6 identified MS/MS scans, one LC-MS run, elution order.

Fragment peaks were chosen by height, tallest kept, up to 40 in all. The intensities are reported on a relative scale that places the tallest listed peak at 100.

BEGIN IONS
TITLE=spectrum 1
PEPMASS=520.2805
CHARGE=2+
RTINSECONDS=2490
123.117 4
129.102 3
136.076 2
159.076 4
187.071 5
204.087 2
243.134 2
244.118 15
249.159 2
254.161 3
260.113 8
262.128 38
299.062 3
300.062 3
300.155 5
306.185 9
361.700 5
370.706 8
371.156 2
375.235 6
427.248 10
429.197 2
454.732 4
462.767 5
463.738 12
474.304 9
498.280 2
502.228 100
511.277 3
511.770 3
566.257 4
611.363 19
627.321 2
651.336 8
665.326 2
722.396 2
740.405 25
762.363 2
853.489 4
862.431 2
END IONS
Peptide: DAIEHVSRI (very high)
Interpreted peaks:
mz,ion
375.235,y3
474.304,y4
611.363,y5
306.185,y5 2+
740.405,y6
370.706,y6 2+
853.489,y7
427.248,y7 2+
462.767,y8 2+
187.071,b2
300.155,b3
429.197,b4
566.257,b5
665.326,b6
454.732,b8 2+
722.396,y6-H2O
361.700,y6-H2O 2+
159.076,a2
511.277,precursor-H2O 2+
511.770,precursor-NH3 2+

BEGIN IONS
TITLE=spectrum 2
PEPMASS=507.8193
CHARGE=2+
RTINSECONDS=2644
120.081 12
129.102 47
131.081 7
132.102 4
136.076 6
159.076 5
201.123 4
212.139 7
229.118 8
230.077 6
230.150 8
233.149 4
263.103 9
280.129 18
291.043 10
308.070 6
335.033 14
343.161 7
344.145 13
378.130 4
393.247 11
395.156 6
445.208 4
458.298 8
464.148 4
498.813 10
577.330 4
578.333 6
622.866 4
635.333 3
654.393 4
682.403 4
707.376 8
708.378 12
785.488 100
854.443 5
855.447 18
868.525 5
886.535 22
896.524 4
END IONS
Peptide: KTPSRVITL (very high)
Interpreted peaks:
mz,ion
132.102,y1
233.149,y2
785.488,y7
393.247,y7 2+
886.535,y8
230.150,b2
868.525,y8-H2O
212.139,b2-H2O
498.813,precursor-H2O 2+
654.393,internal PSRVIT

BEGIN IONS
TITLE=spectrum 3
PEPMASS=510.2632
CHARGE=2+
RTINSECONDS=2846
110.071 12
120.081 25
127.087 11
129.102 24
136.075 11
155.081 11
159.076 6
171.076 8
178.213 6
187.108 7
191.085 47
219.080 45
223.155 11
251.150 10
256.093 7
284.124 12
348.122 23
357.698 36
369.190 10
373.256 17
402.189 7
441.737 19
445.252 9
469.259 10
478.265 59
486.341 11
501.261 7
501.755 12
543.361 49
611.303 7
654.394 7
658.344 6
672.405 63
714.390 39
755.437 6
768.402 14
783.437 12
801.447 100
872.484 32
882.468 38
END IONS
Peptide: M(ox)AEEGLRVV (very high)
Interpreted peaks:
mz,ion
373.256,y3
486.341,y4
543.361,y5
672.405,y6
801.447,y7
872.484,y8
219.080,b2
348.122,b3
402.189,b7 2+
654.394,y6-H2O
783.437,y7-H2O
155.081,b2-CH4SO
284.124,b3-CH4SO
191.085,a2
478.265,precursor-CH4SO 2+
501.261,precursor-H2O 2+
501.755,precursor-NH3 2+

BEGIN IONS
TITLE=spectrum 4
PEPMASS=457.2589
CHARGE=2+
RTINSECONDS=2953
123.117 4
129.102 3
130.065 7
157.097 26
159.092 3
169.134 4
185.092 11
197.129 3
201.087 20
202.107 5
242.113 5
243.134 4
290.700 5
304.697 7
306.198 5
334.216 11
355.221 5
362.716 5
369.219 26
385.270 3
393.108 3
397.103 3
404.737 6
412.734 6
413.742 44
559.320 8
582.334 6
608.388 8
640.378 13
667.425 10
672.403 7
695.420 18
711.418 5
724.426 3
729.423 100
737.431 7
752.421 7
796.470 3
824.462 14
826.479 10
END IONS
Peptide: SPGLRALEA (very high)
Interpreted peaks:
mz,ion
559.320,y5
672.403,y6
729.423,y7
826.479,y8
413.742,y8 2+
185.092,b2
242.113,b3
582.334,b6
695.420,b7
824.462,b8
412.734,b8 2+
201.087,y2-H2O
711.418,y7-H2O
404.737,y8-H2O 2+
157.097,a2
667.425,a7
796.470,a8
243.134,internal LE
608.388,internal PGLRAL

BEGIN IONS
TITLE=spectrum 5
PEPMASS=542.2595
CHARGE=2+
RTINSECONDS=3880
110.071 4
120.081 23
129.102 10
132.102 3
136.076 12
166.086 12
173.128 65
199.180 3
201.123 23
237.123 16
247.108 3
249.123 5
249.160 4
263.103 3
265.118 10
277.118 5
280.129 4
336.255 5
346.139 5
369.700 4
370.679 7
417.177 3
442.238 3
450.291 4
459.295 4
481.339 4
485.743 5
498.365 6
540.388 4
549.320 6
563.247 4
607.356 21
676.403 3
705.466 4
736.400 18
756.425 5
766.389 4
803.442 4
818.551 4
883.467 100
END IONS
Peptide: EYAAQLQNF (high)
Interpreted peaks:
mz,ion
166.086,y1
280.129,y2
563.247,b5
263.103,y2-NH3
346.139,b3-H2O
417.177,b4-H2O
265.118,a2
120.081,imm F
136.076,imm Y
Probably mixed in: TVFEGRIYV (2+, m/z 542.30): b2 201.123, y5 607.356, y6 736.400, b7 803.442, y7 883.467

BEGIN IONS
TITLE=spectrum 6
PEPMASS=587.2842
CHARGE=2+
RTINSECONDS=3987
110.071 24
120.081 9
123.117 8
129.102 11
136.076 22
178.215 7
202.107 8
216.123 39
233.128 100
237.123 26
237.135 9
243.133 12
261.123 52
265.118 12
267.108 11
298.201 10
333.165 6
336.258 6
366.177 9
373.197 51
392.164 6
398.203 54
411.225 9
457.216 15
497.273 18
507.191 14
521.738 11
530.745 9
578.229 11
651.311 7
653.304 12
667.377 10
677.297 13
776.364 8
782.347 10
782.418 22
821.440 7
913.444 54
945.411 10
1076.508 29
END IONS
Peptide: PYMDAVVHEI (very high)
Interpreted peaks:
mz,ion
398.203,y3
497.273,y4
667.377,y6
913.444,y8
1076.508,y9
261.123,b2
392.164,b3
507.191,b4
578.229,b5
677.297,b6
776.364,b7
457.216,b8 2+
521.738,b9 2+
243.133,y2-H2O
233.128,a2
237.135,internal VH
267.108,internal HE
366.177,internal VHE
110.071,imm H
136.076,imm Y

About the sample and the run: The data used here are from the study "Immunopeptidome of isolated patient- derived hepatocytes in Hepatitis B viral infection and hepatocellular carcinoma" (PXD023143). Sample: Homo sapiens. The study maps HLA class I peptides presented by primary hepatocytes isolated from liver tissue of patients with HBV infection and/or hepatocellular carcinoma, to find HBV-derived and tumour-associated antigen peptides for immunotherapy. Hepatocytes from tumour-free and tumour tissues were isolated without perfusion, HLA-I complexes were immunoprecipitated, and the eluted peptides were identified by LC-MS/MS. Recorded for this sample: extract: HLA-I bound peptides (immunoprecipitation). The experiment did not involve protease digestion of the sample. Spectra from Orbitrap Fusion Lumos, fragmentation method HCD.